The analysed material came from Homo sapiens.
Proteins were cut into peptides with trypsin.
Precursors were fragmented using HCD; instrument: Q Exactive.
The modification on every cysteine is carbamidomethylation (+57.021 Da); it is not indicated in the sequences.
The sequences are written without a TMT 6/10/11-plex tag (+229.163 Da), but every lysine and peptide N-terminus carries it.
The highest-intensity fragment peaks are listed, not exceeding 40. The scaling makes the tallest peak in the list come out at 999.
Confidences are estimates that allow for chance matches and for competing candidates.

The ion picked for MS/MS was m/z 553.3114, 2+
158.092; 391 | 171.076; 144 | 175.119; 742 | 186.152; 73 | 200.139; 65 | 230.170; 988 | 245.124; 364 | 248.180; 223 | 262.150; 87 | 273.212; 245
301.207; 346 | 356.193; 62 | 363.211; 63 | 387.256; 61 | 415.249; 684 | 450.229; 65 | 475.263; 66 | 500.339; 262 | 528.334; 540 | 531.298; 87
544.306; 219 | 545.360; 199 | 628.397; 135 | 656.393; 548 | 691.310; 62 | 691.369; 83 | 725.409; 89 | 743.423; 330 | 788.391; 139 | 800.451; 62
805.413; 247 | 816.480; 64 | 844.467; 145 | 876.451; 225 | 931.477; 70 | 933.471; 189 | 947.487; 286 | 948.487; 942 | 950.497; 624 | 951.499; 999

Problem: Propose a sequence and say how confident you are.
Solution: ANLQSTSR - 0.99

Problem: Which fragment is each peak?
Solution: 158.092 = y1-NH3+, 175.119 = y1+, 230.170 = intact tag, 245.124 = y2-NH3+, 262.150 = y2+, 273.212 = a1+, 301.207 = b1+, 356.193 = int. NLQ, 387.256 = a2+, 415.249 = b2+, 450.229 = y4+, 500.339 = a3+, 528.334 = b3+, 544.306 = precursor-H2O++, 628.397 = a4+, 656.393 = b4+, 691.369 = y6+, 725.409 = b5-H2O+, 743.423 = b5+, 788.391 = y7-NH3+, 805.413 = y7+, 816.480 = a6+, 844.467 = b6+